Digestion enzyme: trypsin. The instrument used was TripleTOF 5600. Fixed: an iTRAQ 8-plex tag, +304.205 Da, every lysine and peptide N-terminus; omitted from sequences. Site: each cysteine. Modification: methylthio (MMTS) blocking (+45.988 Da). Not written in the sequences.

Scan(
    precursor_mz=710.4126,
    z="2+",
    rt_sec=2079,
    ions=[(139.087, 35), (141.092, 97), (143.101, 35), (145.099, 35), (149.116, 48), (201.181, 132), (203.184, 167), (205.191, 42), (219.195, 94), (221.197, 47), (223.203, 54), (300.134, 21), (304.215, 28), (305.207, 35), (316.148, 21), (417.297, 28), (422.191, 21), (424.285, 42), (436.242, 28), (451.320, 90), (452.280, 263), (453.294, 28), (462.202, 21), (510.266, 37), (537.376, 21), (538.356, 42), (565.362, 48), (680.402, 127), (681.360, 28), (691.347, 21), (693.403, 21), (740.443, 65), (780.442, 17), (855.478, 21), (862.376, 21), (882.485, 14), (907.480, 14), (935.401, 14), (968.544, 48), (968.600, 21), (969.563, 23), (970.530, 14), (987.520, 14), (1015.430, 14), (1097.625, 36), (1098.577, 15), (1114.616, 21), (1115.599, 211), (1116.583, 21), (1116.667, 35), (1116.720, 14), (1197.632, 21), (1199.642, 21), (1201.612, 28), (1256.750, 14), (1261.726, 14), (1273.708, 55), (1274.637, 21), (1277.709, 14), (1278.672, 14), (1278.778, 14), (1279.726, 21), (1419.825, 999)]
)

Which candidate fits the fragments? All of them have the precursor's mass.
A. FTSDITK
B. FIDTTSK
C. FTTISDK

FIDTTSK, listed as B. Matched b and y ions by option: 3 for A, 9 for B and 3 for C.

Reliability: 0.98
Fragment assignments:
prec	1419.825
b1	452.280
b3	680.402
y1	451.320
y4	740.443
b2	565.362
y6	968.544
a1	424.285
y2	538.356
a2	537.376
y5	855.478
b5	882.485